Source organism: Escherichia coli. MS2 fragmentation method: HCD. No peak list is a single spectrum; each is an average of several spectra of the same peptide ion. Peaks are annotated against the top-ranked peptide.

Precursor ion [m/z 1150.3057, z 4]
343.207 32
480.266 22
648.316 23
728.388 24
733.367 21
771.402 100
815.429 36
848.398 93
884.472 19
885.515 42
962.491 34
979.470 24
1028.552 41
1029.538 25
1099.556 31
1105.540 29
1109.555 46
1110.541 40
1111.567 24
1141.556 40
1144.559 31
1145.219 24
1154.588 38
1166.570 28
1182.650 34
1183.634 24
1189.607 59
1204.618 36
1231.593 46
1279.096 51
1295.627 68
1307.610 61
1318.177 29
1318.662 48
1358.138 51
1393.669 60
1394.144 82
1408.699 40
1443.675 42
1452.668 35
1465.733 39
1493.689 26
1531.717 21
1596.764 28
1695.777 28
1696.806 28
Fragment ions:
y3	343.207
y4	480.266
y7	771.402
y8	884.472
y11	1182.650
y22 2+	1279.096
y23 2+	1307.610
y24 2+	1358.138
y25 2+	1393.669
y27 2+	1493.689
b6	728.388
b7	815.429
b8	962.491
b9	1109.555
b10	1166.570
b11	1295.627
b11 2+	648.316
b12	1408.699
b13	1465.733
b13 2+	733.367
b15-NH3	1696.806
b26-NH3 2+	1443.675
b9 iso1	1110.541
y11 iso1	1183.634
Plausible peptides:
#1 TIDRIESFFGELGFTVATGPEIEDDYHNFDALNIPGHHPAR, 90%
Modifications: none; Monoisotopic mass: 4597.1939 Da; Cleavages seen: 18 of 40; Protein's organism: Escherichia coli; Order not shown by the fragments: T1-E6, T15-V16, P20-D30, A31-N33, P35-H37, P39-R41